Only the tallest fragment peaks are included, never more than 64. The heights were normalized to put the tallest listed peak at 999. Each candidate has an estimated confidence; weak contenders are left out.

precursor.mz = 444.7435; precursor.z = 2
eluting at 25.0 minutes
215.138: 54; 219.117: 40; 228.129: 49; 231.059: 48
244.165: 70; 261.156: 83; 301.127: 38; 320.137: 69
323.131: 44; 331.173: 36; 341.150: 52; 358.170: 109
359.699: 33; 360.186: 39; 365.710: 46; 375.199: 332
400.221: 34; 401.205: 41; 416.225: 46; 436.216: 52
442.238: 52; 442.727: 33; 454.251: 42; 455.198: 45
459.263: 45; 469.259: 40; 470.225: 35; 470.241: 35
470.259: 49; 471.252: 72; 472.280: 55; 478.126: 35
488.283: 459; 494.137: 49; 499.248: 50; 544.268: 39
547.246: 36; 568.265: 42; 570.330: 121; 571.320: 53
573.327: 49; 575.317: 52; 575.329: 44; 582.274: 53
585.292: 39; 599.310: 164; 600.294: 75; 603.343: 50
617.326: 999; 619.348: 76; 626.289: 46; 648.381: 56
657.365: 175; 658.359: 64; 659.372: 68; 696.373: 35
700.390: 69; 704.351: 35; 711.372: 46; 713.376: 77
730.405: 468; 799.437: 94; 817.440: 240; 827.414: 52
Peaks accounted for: 261.156 y2 +NK | 375.199 y3 +N | 488.283 y4 +L | 617.326 y5 +E | 730.405 y6 +L | 365.710 y6++ | 817.440 y7 +S | 401.205 b4 | 358.170 y3-NH3 | 471.252 y4-NH3 | 599.310 y5-H2O | 600.294 y5-NH3 | 713.376 y6-NH3 | 799.437 y7-H2O | 400.221 y7-H2O++ | 244.165 a3 | 470.259 int(LELN)
Leading candidate: ASLELNNK
Est. probability: 0.99
Mods: none
Bonds covered: 6 of 7
Stretches of unproven order: N7-K8

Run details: This sample is of Phocaeicola dorei CL02T00C15 origin. Biofilms in SAB+ medium under anaerobic conditions; tryptic digestion; label-free nanoLC (C18 PepSep) coupled to timsTOF Pro in DDA-PASEF mode. Recorded for this sample: strain: CL02T00C15; medium: SAB+ broth. The digestion used trypsin. Source instrument: timsTOF Pro.